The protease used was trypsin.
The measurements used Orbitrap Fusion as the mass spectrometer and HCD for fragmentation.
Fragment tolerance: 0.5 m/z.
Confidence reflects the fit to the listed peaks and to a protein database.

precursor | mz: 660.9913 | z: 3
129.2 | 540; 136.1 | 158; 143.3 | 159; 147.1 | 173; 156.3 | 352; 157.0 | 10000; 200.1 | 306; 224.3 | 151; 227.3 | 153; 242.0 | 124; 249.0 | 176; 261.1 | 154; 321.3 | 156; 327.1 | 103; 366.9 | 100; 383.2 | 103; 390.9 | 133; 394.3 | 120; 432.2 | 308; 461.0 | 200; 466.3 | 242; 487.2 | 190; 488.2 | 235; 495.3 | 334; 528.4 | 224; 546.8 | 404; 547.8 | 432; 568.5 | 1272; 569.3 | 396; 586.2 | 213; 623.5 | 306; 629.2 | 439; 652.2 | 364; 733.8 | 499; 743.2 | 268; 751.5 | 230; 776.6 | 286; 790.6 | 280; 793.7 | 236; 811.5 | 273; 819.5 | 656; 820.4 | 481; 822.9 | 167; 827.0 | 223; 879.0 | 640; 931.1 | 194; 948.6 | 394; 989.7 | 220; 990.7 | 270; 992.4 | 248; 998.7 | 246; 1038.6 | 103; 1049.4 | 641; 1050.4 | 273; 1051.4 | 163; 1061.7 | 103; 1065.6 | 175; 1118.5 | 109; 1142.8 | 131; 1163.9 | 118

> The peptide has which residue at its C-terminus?
The residue is lysine (K).

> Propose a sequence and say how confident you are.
{"REVLYDSEGLSADERGGK": "99%"}

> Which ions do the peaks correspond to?
b15-H2O 3+ = 568.5, y8 = 819.5, b9 = 1049.4, b6 = 776.6, b9 iso1 = 1050.4, b8 = 992.4, y5-H2O = 528.4, y10 = 989.7

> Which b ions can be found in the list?
b6, b8 and b9.

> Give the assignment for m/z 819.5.
m/z 819.5 represents y8, namely the last 8 residues (SADERGGK), charge 1+.

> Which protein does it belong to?
Splicing factor, arginine/serine-rich 19 (Scaf1, Q5U4C3), residues 685 to 702.